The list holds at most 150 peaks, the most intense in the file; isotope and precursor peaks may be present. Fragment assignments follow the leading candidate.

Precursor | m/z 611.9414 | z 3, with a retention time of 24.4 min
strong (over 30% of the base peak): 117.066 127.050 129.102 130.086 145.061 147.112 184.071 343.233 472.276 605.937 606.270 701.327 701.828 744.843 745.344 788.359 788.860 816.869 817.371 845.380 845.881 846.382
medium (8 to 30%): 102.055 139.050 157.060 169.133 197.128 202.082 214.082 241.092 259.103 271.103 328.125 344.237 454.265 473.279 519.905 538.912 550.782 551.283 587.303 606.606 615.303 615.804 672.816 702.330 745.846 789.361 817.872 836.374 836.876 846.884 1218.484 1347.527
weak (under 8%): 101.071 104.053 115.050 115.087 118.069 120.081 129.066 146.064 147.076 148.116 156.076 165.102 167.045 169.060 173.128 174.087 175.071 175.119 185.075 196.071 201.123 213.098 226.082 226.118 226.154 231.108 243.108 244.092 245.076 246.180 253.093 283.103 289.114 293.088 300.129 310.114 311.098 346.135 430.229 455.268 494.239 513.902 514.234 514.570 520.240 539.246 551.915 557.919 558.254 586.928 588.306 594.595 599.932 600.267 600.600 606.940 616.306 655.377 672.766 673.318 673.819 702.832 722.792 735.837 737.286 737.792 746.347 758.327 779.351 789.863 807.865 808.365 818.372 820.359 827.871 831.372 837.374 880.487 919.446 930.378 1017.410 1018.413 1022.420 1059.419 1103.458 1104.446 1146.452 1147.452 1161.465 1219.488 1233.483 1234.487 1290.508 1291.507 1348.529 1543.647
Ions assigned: 147.112 y1, 246.180 y2, 343.233 y3, 472.276 y4, 587.303 y5, 831.372 y7, 494.239 y8++, 550.782 y9++, 615.303 y10++, 672.816 y11++, 701.327 y12++, 744.843 y13++, 788.359 y14++, 816.869 y15++, 845.380 y16++, 145.061 b2, 202.082 b3, 259.103 b4, 346.135 b5, 129.102 y1-H2O, 130.086 y1-NH3, 454.265 y4-H2O, 735.837 y13-H2O++, 779.351 y14-H2O++, 807.865 y15-H2O++, 836.374 y16-H2O++, 127.050 b2-H2O, 184.071 b3-H2O, 241.092 b4-H2O, 328.125 b5-H2O, 672.766 b14-H2O++, 737.286 b15-H2O++, 117.066 a2, 174.087 a3, 231.108 a4, 605.937 p-H2O+++, 115.050 internal-GG, 147.076 internal-SS-CO, 157.060 internal-SS-H2O, 169.133 internal-PV-CO, 175.071 internal-SS, 197.128 internal-PV, 245.076 internal-DE, 289.114 internal-SGGS, 102.055 imm. E, 118.069 a2 13C, 146.064 b2 13C, 148.116 y1 13C, 185.075 b3-H2O 13C, 344.237 y3 13C, 455.268 y4-H2O 13C, 473.279 y4 13C, 551.283 y9++ 13C, 588.306 y5 13C, 606.270 p-H2O+++ 13C, 606.606 p-H2O+++ 13C2, 606.940 p-H2O+++ 13C3, 615.804 y10++ 13C, 616.306 y10++ 13C2, 673.318 y11++ 13C, 673.819 y11++ 13C2, 701.828 y12++ 13C, 702.330 y12++ 13C2, 702.832 y12++ 13C3, 737.792 b15-H2O++ 13C, 745.344 y13++ 13C, 745.846 y13++ 13C2, 746.347 y13++ 13C3, 788.860 y14++ 13C, 789.361 y14++ 13C2, 789.863 y14++ 13C3, 808.365 y15-H2O++ 13C, 817.371 y15++ 13C, 817.872 y15++ 13C2, 818.372 y15++ 13C3, 836.876 y16-H2O++ 13C, 837.374 y16-H2O++ 13C2, 845.881 y16++ 13C, 846.382 y16++ 13C2, 846.884 y16++ 13C3
Top hit: GSGGSSGDELREDDEPVK [99%]
Mods: none
Theoretical neutral mass: 1832.8024 Da
Error: -0.0 ppm
Bonds covered: 15 of 17
Source protein: Hepatoma-derived growth factor-related protein 2 (HDGFL2, Q7Z4V5)
Location: 365-382
Species: Homo sapiens
Stretches of unproven order: G1-S2, E12-D13

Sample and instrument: Sampled organism(s): Homo sapiens. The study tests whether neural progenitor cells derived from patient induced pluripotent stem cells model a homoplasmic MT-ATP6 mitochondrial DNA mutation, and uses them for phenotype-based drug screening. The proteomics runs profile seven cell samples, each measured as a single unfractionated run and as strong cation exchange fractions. Conditions of this sample: method: strong cation exchange fractionation; extract: strong cation exchange peptide fraction; fraction: SCX fraction 3. The digest was prepared with trypsin. The method of fragmentation was HCD.